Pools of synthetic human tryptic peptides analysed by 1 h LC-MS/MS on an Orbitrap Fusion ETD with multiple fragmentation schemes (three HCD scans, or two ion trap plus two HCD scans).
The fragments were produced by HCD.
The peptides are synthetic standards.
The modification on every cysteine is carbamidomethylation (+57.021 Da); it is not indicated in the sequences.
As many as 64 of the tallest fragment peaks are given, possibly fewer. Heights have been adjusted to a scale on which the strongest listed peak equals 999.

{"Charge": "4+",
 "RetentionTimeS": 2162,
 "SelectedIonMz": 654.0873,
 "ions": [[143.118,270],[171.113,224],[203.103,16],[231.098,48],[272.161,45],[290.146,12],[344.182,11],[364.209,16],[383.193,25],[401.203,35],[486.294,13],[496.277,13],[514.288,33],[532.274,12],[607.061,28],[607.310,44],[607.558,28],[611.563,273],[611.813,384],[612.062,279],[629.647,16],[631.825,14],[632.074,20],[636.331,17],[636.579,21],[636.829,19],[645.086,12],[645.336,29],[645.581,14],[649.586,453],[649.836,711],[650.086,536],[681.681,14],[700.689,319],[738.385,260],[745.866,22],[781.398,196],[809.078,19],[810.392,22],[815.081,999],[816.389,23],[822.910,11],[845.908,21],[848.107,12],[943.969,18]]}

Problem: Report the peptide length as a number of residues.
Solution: It has 23 residues.

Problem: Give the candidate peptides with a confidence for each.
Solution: AVTELGRPVAESWNSQKDILEDR
Estimated probability: 0.99
Runners-up: none

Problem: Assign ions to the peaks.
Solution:
y2+ 290.146
y4+ 532.274
y12++ 745.866
y13++ 810.392
y14++ 845.908
y16++ 943.969
y16+++ 629.647
y17+++ 681.681
y18+++ 700.689
y19+++ 738.385
y20+++ 781.398
y21+++ 815.081
y21++++ 611.563
y22+++ 848.107
y22++++ 636.331
b2+ 171.113
b3+ 272.161
b4+ 401.203
b5+ 514.288
b7++ 364.209
b4-H2O+ 383.193
b5-H2O+ 496.277
a2+ 143.118
a5+ 486.294
precursor-H2O++++ 649.586
precursor-NH3++++ 649.836
int. TE-CO 203.103
int. TE 231.098
int. TEL 344.182
y21++++ iso1 611.813
y21++++ iso2 612.062
y22++++ iso1 636.579
y22++++ iso2 636.829
precursor-NH3++++ iso1 650.086